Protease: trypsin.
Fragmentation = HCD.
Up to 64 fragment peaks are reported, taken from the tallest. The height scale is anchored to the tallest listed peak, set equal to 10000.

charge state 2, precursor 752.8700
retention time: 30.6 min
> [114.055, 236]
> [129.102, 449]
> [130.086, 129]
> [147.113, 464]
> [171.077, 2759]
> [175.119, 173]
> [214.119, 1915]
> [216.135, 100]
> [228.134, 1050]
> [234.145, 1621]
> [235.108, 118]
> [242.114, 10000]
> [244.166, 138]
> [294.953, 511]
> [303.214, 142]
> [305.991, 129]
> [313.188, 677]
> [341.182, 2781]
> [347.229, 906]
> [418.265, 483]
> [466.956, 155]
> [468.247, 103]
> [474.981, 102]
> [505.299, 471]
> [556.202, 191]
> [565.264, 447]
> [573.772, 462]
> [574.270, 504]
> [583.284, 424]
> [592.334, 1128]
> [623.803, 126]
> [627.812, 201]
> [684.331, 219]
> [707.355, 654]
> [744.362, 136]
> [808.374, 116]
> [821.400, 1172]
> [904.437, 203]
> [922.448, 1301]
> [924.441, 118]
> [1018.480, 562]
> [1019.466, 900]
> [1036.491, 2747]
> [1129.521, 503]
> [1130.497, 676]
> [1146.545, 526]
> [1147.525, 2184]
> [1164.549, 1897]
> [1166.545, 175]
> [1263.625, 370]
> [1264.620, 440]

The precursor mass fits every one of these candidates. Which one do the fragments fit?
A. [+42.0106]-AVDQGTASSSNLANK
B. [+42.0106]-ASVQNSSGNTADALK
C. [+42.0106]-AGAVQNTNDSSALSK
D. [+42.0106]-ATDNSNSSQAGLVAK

C ([+42.0106]-AGAVQNTNDSSALSK).

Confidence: firm
Marked peaks:
242.114 b3
341.182 b4
171.077 b2
1036.491 y10
1147.525 y11-NH3
214.119 a3
1164.549 y11
234.145 y2
922.448 y9
821.400 y8
592.334 y6
228.134 int(VQ)
347.229 y3
1019.466 y10-NH3
313.188 a4
707.355 y7
1018.480 y10-H2O
1146.545 y11-H2O
574.270 y11-NH3++
418.265 y4
505.299 y5
147.113 y1
573.772 y11-H2O++
129.102 y1-H2O
1264.620 y12 isotope
583.284 b6
1263.625 y12
114.055 b1
684.331 b7
904.437 y9-H2O
130.086 y1-NH3
623.803 y12-NH3++
216.135 y2-H2O